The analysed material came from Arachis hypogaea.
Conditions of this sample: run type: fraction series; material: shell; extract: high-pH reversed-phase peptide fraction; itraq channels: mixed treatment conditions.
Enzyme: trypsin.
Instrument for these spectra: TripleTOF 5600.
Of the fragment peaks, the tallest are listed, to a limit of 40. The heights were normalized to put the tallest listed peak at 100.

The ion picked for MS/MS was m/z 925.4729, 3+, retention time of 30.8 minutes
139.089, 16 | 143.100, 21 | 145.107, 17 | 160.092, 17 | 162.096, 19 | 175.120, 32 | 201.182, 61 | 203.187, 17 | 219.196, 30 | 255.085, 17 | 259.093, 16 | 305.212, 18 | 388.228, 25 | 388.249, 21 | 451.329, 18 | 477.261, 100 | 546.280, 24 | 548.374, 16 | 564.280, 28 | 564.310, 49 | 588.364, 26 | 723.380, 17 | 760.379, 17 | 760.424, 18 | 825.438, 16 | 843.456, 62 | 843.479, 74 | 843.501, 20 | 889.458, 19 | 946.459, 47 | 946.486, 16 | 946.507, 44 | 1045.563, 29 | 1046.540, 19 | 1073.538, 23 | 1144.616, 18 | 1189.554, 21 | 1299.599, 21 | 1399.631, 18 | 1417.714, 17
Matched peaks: 477.261: b2+, 843.479: y8+, 175.120: y1+, 1045.563: b8+, 388.228: y3+, 546.280: b3-H2O+, 889.458: b6+, 760.424: b5+, 1144.616: b9+, 1399.631: y13-NH3+, 305.212: tag ion, 946.486: b7+
Call: [+304.2054]-GN[+0.9840]SPVEGVVTLTQDDNGPTTVNVR
Confidence: 0.90
Mods: an iTRAQ 8-plex tag on the N-terminus and deamidation on N2; Molecular formula: C109[13C]7H192N33[15N]O44; Calculated monoisotopic mass: 2773.4037 Da; Mass error: -2.5 ppm; Explained intensity: 36%; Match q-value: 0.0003; Protein match: Superoxide dismutase [Cu-Zn] (Ahy_A03g016970, A0A445E4U2); Position in protein: 64-87; Taxon: Arachis hypogaea; Order not fixed by the main ion series: G1-N2, S3-V5, T10-N16, G17-V21, N22-V23